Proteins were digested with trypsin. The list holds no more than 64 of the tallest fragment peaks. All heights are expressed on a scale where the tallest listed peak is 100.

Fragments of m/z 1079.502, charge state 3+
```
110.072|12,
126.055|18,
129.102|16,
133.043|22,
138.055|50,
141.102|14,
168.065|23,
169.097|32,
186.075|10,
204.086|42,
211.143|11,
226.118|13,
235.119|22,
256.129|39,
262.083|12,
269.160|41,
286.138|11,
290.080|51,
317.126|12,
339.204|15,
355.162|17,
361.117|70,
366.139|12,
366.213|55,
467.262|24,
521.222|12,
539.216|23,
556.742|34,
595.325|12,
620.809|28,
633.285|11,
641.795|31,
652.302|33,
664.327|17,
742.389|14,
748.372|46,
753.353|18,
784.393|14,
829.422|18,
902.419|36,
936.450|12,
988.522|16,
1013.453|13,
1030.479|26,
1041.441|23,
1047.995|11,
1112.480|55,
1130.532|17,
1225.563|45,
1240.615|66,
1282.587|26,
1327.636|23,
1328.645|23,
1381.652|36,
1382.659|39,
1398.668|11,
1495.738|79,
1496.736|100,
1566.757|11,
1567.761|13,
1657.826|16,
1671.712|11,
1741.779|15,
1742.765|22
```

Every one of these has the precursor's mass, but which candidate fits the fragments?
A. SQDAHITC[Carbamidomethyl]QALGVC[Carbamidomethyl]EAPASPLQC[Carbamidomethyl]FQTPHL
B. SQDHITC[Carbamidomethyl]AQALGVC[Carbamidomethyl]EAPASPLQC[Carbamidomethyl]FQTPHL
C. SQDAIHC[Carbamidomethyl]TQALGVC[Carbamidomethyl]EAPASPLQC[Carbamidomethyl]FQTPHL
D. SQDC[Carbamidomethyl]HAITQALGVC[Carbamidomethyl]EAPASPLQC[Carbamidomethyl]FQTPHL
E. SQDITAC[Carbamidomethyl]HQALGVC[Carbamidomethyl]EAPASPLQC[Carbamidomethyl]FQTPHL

Choice A, SQDAHITC[Carbamidomethyl]QALGVC[Carbamidomethyl]EAPASPLQC[Carbamidomethyl]FQTPHL.

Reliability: very high
Peak labels: 110.072 immonium H | 133.043 immonium C(cam) | 141.102 AP-CO internal | 169.097 AP internal | 211.143 PL internal | 235.119 PH internal | 256.129 PAS internal | 262.083 TC[Carbamidomethyl] internal | 269.160 y2 | 290.080 C[Carbamidomethyl]E internal | 317.126 GVC[Carbamidomethyl] internal | 339.204 PLQ internal | 361.117 C[Carbamidomethyl]EA internal | 366.213 y3 | 467.262 y4 | 521.222 b9²⁺ | 539.216 b5 | 556.742 b10²⁺ | 595.325 y5 | 620.809 y10²⁺ | 633.285 b12-NH3²⁺ | 641.795 b12²⁺ | 652.302 b6 | 664.327 y11²⁺ | 742.389 y6 | 748.372 y13²⁺ | 753.353 b7 | 902.419 y7 | 1013.453 y8-NH3 | 1030.479 y8 | 1041.441 b9 | 1112.480 b10 | 1225.563 b11 | 1240.615 y10 | 1282.587 b12 | 1327.636 y11 | 1328.645 y11+i | 1381.652 b13 | 1382.659 b13+i | 1398.668 y12 | 1495.738 y13 | 1496.736 y13+i | 1566.757 y14 | 1567.761 y14+i | 1741.779 b16